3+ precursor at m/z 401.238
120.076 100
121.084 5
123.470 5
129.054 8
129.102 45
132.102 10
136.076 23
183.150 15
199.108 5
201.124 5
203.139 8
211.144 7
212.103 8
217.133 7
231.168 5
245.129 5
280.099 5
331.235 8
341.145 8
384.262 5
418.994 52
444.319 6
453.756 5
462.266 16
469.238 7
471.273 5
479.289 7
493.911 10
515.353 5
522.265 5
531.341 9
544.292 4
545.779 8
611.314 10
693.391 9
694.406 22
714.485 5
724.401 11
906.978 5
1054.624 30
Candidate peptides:
1. FPNEKAAIKAL: confident
Modifications: none
Formula: C56H92N14O15
Calculated monoisotopic mass: 1200.6867 Da
Explained intensity: 18%
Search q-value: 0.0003
From protein: RNA-binding region-containing protein 3 (RNPC3, Q96LT9)
Residues whose order the peaks leave open: N3-E4, K5-A6
Peaks accounted for:
* 132.102 = y1
* 203.139 = y2
* 217.133 = a2
* 245.129 = b2
* 331.235 = y3
* 444.319 = y4
* 479.289 = y9(2+)
* 515.353 = y5
* 714.485 = y7
* 1054.624 = y10

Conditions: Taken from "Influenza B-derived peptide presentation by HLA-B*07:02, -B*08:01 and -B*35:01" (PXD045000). Sample species: Homo sapiens. Sample conditions: strain: C1R.B*35:01; material: B-lymphoblastoid cells; genotype: transfected with HLA-B*35:01; treatment: uninfected; extract: HLA class I peptides immunopurified with W6/32 antibody; fraction: pool 8. Enzyme: none (no digestion step). Source instrument: Q Exactive.